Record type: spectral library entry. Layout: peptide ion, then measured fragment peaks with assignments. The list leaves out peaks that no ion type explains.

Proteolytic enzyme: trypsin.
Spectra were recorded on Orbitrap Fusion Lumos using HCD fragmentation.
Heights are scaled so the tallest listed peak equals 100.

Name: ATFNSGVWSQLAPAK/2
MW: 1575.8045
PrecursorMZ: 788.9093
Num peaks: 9
147.112 11 y1
173.091 10 b2
262.118 11 int FN
315.201 100 y3
386.239 24 y4
714.409 26 y7
900.489 70 y8
1056.575 30 y10
1143.615 24 y11
Assignment confidence: confident

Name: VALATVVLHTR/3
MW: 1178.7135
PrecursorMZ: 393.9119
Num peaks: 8
143.117 53 a2
171.112 45 b2
413.223 31 y3
526.307 50 y4
625.374 100 y5
724.443 39 y6
825.489 19 y7
896.526 21 y8
Assignment confidence: confident

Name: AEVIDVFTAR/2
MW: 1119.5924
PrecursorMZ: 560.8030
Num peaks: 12
120.080 31 immonium F
173.091 32 a2
175.118 30 y1
201.086 100 b2
201.123 21 int EV-CO
229.118 19 int EV
300.156 31 b3
347.201 23 y3
494.272 27 y4
593.337 37 y5
708.364 73 y6
821.446 68 y7
Assignment confidence: confident